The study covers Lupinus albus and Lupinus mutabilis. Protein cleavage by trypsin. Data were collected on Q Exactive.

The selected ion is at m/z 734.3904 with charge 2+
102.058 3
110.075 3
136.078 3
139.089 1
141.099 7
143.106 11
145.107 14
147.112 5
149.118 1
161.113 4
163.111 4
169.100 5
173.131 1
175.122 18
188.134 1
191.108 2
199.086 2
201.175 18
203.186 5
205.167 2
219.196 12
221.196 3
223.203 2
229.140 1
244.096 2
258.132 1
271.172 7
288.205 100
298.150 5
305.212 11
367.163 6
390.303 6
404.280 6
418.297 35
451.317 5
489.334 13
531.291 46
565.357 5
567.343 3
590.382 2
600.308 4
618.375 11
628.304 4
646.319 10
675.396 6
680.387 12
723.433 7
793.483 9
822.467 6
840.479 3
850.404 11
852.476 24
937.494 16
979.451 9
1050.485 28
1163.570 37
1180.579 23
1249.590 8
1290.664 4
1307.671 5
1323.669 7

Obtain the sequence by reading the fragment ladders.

Given a precursor m/z of 734.3904 and a charge of 2+, the neutral mass equals 1466.766 Da.

y series, read from the C-terminus, starting from water plus a proton (19.018):
y1 175.122: +156.104 = R
y2 288.205: +113.083 = L/I
y 531.291: +243.086 = a gap (could be D + Q, or E + N, or G + W, in either order)
y 646.319: +115.028 = maybe D
y 850.404: +204.085 = a gap (could be F + G, in either order)
y 979.451: +129.047 = E
y 1050.485: +71.034 = A
From: last y ion; to: whole peptide (MH+); difference: 417.29 = L/I with the terminal +304.21

Start at 1.007 (a proton) and follow the b series from the N-terminus:
b1 418.297: +417.290 = L/I with the terminal +304.21
b2 489.334: +71.037 = A
b3 618.375: +129.041 = E
b4 675.396: +57.021 = G
b5 822.467: +147.071 = F
b6 937.494: +115.027 = maybe D
b 1180.579: +243.085 = a gap (could be D + Q, or E + N, or G + W, in either order)
The gap from the last b ion to the whole peptide (MH+, less water) is 269.18, which corresponds to a gap (could be L/I + R, in either order)

That gives [iTRAQ8plex]-LAEGF<gap 115.027><gap 243.085>LR; these steps do not settle the rest. L stands for leucine or isoleucine, which have the same mass.

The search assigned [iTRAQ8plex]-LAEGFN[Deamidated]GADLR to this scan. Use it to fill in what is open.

115.027 = N[Deamidated] (calculated 115.027)
243.085 = GAD (calculated 243.086)
Calculated mass 1466.767 Da; observed 1466.766 Da.

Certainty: 0.99
What each peak is: 288.205: y2+ | 531.291: y5+ | 418.297: b1+ | 1050.485: y10+ | 1180.579: b9+ | 175.122: y1+ | 937.494: b6+ | 489.334: b2+ | 850.404: y8+ | 618.375: b3+ | 305.212: tag ion | 646.319: y6+ | 979.451: y9+ | 271.172: y2-NH3+ | 675.396: b4+ | 822.467: b5+ | 390.303: a1+ | 628.304: y6-H2O+ | 590.382: a3+